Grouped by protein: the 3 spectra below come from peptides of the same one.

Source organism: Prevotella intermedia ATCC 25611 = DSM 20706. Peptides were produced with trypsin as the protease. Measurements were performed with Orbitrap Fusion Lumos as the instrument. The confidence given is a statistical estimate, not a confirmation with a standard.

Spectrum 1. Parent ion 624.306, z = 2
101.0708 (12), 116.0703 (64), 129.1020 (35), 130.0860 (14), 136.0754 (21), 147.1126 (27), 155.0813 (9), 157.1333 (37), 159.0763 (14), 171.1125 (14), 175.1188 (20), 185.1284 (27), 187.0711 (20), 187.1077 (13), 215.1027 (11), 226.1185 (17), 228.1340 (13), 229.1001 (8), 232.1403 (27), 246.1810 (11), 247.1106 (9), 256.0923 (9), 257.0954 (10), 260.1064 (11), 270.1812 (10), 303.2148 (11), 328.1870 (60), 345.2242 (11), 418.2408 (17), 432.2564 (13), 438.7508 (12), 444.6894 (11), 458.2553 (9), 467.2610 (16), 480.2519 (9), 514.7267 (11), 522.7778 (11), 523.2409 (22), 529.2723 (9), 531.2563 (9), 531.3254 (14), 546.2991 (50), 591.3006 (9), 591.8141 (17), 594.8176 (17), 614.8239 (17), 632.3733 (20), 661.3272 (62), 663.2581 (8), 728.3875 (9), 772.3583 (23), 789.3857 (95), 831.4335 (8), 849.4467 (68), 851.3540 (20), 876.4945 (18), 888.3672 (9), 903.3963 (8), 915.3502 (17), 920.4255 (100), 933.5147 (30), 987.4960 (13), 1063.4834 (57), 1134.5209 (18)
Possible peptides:
1. LAE(me)MQDNSIGR	fairly high, 90%
Assigned peaks: imm(Q) at 101.0708 | a2 at 157.1333 | int(IG) at 171.1125 | y1 at 175.1188 | b2 at 185.1284 | int(AE(me)-CO) at 187.1077 | int(AE(me)) at 215.1027 | y2 at 232.1403 | int(MQ) at 260.1064 | b3 at 328.1870 | y3 at 345.2242 | y4 at 432.2564 | y9-H2O^2+ at 523.2409 | y5-NH3 at 529.2723 | y5 at 546.2991 | y6 at 661.3272 | y7-NH3 at 772.3583 | y7 at 789.3857 | y8 at 920.4255 | y9 at 1063.4834 | y10 at 1134.5209

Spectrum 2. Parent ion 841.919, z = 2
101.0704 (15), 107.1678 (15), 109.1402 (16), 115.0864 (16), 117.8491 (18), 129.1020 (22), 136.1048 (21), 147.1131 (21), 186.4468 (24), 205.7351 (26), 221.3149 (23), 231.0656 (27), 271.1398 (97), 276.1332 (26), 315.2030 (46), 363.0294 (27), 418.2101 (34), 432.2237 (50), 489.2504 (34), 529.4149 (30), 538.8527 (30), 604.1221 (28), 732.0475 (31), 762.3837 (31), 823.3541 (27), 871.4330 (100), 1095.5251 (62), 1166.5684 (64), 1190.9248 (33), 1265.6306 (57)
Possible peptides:
1. AAQFVASHPGEVC(pam)PAK	fairly high, 90%
Assigned peaks: imm(Q) at 101.0704 | a2 at 115.0864 | y1-H2O at 129.1020 | y1 at 147.1131 | b3 at 271.1398 | int(QF) at 276.1332 | y3 at 315.2030 | b4 at 418.2101 | y4 at 489.2504 | y8 at 871.4330 | b11 at 1095.5251 | y11 at 1166.5684 | y12 at 1265.6306

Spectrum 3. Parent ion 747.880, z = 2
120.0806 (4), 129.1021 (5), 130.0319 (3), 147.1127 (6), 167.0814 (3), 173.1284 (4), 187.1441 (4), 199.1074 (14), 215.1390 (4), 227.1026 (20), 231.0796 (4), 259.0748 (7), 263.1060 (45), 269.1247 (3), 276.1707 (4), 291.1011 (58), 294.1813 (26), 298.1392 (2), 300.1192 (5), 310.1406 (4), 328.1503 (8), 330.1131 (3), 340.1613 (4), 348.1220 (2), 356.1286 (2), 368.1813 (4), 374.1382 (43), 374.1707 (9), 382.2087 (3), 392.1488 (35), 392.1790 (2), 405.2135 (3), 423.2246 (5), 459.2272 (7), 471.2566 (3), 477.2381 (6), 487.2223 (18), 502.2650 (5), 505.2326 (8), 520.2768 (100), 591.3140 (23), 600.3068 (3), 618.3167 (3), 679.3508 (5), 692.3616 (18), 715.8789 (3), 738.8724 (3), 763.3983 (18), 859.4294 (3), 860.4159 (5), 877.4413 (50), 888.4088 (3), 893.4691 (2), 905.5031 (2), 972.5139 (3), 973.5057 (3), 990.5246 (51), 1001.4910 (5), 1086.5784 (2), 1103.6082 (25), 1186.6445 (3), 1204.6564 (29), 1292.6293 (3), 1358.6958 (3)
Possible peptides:
1. M(ox)E(me)TIINATAPEFK	fairly high, 90%
Assigned peaks: imm(F) at 120.0806 | y1-H2O at 129.1021 | y1 at 147.1127 | int(TI-CO) at 187.1441 | int(TI) at 215.1390 | b2-CH4SO at 227.1026 | a2 at 263.1060 | y2-H2O at 276.1707 | b2 at 291.1011 | y2 at 294.1813 | int(APE) at 298.1392 | b3-CH4SO at 328.1503 | b3-H2O at 374.1382 | int(PEF) at 374.1707 | b3 at 392.1488 | y3-H2O at 405.2135 | y3 at 423.2246 | a4 at 477.2381 | b4-H2O at 487.2223 | y4-H2O at 502.2650 | b4 at 505.2326 | y4 at 520.2768 | y5 at 591.3140 | b5-H2O at 600.3068 | b5 at 618.3167 | y6 at 692.3616 | p-CH4SO^2+ at 715.8789 | p-H2O^2+ at 738.8724 | y7 at 763.3983 | y8-H2O at 859.4294 | y8-NH3 at 860.4159 | y8 at 877.4413 | y9-H2O at 972.5139 | y9-NH3 at 973.5057 | y9 at 990.5246 | y10-NH3 at 1086.5784 | y10 at 1103.6082 | y11-H2O at 1186.6445 | y11 at 1204.6564

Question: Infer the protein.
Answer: Alkyl hydroperoxide reductase C (ahpC, A0A0H5B3W0).

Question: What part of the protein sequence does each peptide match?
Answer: METIINATAPEFK (1-13), LAEMQDNSIGR (134-144), AAQFVASHPGEVCPAK (155-170).

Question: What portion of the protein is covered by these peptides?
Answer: A total of 40 of 188 residues (21%).